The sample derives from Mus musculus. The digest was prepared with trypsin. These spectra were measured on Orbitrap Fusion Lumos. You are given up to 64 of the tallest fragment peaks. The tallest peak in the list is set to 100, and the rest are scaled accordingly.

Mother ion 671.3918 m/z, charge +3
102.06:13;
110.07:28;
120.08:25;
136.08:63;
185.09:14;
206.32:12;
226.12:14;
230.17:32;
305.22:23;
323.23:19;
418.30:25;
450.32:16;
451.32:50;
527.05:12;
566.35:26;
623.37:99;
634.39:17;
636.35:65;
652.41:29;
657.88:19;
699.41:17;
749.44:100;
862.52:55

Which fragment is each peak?
immonium E	102.06
cleaved tag	305.22
y_1	451.32
y_2	566.35
y_3	623.37
b_3	636.35
b_4	749.44
b_5	862.52

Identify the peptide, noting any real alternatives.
{"(tmtpro)-TTEILLDGEIGDK(tmtpro)": "high, 90%"}

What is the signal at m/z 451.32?
The peak at m/z 451.32 is y_1: the last residue (K), charge 1+.